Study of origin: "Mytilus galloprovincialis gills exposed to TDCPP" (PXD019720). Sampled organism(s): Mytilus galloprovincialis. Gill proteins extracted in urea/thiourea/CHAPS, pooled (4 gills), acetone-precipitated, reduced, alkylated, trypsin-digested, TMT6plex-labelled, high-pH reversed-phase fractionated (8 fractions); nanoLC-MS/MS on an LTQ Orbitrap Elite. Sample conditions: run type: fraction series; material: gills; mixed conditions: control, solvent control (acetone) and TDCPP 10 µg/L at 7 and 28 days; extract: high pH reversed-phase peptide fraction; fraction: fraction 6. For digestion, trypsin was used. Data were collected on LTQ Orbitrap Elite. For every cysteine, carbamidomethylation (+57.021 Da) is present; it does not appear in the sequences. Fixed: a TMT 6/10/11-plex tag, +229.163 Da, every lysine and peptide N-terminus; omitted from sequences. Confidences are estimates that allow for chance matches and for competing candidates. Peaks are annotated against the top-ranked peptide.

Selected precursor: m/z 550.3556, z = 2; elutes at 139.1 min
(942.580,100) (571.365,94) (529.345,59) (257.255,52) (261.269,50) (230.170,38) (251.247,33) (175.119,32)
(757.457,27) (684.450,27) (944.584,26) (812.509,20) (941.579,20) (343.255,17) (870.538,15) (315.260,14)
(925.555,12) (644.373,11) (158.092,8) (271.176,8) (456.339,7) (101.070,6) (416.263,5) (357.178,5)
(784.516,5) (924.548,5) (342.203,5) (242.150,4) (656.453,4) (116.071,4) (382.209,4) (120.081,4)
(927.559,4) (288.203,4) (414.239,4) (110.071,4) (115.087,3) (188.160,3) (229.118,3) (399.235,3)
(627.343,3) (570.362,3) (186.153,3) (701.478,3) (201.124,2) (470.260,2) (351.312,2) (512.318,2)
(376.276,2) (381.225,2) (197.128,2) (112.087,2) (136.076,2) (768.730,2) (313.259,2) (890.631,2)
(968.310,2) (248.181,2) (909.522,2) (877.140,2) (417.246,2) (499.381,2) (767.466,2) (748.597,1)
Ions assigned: 571.365 -> b(3); 529.345 -> y(4); 230.170 -> intact tag; 175.119 -> y(1); 757.457 -> y(6); 684.450 -> b(4); 812.509 -> b(5); 343.255 -> b(1); 315.260 -> a(1); 644.373 -> y(5); 158.092 -> y(1)-NH3; 271.176 -> y(2)-NH3; 456.339 -> b(2); 101.070 -> Imm-Q; 416.263 -> y(3); 357.178 -> int DLQ; 784.516 -> a(5); 342.203 -> int IDL; 242.150 -> int LQ; 656.453 -> a(4); 288.203 -> y(2); 229.118 -> int ID; 399.235 -> y(3)-NH3; 627.343 -> y(5)-NH3; 201.124 -> int ID-CO; 470.260 -> int IDLQ; 512.318 -> y(4)-NH3; 112.087 -> Imm-R-NH3
Candidate sequences:
- IIDLQIR [favoured, 65%]
- IIDIQLR [outside chance, 35%]